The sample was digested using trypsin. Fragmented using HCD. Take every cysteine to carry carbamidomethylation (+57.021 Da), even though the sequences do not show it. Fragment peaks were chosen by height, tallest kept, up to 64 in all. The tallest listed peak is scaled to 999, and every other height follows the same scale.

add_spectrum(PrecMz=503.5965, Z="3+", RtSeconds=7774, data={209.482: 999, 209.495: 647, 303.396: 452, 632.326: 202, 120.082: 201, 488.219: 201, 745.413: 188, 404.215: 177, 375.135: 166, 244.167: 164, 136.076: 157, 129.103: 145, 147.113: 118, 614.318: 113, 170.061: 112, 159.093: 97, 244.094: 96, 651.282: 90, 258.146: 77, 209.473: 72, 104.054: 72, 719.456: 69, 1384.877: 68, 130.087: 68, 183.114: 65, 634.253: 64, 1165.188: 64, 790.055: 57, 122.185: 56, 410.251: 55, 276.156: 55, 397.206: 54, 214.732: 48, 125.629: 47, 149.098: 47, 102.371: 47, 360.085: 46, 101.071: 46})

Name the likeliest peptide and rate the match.
- NEMIYLLEVGAEK, probability 0.99

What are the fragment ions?
Imm-M = 104.054, y(1)-H2O = 129.103, y(1)-NH3 = 130.087, Imm-Y = 136.076, y(1) = 147.113, b(2) = 244.094, y(2)-H2O = 258.146, y(2) = 276.156, b(3) = 375.135, y(4) = 404.215, b(4) = 488.219, y(6)-H2O = 614.318, y(6) = 632.326, b(5)-NH3 = 634.253, b(5) = 651.282, y(7) = 745.413

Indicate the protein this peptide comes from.
Tryptophan--tRNA ligase, mitochondrial (TrpRS-m, Q9VVL8), residues 375 to 387.

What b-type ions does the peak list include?
b2, b3, b4 and b5.

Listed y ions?
y1, y2, y4, y6 and y7.

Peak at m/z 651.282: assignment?
At m/z 651.282: b(5), corresponding to the first 5 residues (NEMIY), charge 1+.